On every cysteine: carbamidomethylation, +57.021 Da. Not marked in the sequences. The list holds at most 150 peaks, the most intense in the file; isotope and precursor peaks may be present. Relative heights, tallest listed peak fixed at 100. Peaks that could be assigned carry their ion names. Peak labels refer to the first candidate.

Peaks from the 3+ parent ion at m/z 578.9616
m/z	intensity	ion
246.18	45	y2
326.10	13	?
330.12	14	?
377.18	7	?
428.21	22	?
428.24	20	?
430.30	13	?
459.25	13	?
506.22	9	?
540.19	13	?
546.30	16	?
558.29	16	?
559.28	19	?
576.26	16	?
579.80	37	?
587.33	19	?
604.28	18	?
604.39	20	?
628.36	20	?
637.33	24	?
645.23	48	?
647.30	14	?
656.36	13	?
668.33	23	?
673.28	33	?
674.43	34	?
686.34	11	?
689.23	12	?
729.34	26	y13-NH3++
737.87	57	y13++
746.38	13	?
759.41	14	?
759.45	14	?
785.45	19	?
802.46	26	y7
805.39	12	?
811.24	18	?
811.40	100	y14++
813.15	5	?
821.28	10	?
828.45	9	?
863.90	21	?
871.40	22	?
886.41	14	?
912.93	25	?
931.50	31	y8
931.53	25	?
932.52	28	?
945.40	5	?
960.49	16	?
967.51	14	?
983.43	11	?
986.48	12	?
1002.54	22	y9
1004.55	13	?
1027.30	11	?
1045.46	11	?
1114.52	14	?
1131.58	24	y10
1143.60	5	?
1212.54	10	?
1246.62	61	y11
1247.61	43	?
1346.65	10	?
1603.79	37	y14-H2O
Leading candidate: IFDIDEAEEAIKDVK
Confidence in the match: 99%
Monoisotopic mass: 1733.8723 Da
Share of listed intensity explained: 31%
Cleavages seen: 8 of 14
Protein match: Eukaryotic translation initiation factor 2 subunit 2 (Eif2s2, Q99L45)
Position in protein: 88-102
Observed mass: 1733.863 Da
Residues the ladder does not order: D3-I4, E9-D13, V14-K15

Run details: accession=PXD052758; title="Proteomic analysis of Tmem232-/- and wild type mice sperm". Source species: Mus musculus. Recorded for this sample: material: sperm from caudal epididymis; time: 8 weeks old; multiplexed genotypes: Tmem232 knockout and wild type. Peptides were produced with trypsin as the protease. The experiment used timsTOF Pro as its mass spectrometer. Fragment peaks have been charge-reduced to 1+ wherever their charge could be determined.